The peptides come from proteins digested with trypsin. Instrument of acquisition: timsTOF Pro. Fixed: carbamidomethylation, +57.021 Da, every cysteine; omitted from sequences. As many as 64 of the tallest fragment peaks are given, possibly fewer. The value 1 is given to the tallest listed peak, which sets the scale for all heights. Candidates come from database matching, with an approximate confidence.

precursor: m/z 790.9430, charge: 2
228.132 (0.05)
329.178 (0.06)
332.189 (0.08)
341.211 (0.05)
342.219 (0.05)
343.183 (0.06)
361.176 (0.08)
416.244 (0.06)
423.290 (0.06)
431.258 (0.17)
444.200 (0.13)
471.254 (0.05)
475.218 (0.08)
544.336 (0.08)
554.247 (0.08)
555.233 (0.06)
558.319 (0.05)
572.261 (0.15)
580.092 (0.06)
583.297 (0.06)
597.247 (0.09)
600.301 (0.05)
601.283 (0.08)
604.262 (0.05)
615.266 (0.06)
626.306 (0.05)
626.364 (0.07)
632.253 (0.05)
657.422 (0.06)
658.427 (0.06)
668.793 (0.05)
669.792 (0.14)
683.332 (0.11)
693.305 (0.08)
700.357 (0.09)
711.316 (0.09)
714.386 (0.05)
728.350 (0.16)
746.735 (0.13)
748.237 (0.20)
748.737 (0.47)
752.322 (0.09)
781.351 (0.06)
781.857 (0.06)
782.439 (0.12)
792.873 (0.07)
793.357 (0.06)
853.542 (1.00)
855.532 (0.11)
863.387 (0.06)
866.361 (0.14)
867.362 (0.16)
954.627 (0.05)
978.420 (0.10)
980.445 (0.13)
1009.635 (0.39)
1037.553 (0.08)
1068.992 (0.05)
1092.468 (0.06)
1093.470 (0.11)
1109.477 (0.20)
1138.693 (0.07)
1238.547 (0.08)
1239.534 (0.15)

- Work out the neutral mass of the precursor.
  1579.871 Da, i.e. (m/z − 1.00728) × 2.

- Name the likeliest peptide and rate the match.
  ISENQGVPVLIVANK (prob. 99%)

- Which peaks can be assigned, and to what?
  {"y_3": 332.189, "internal-PVLI": 423.290, "y_4": 431.258, "b_4": 444.200, "y_5": 544.336, "b_5-18": 554.247, "b_5-17": 555.233, "b_5": 572.261, "y_12(2+)": 626.364, "y_6": 657.422, "a_7": 700.357, "b_7-17": 711.316, "b_7": 728.350, "precursor-17(2+)": 782.439, "y_8": 853.542, "y_10": 1009.635, "b_10": 1037.553}
Probable second peptide in the scan: GTLAQELDFENEGR, 2+, precursor 789.87. Ions: y_3 361.176, b_5 471.254, y_4 475.218, y_5 604.262, y_7 866.361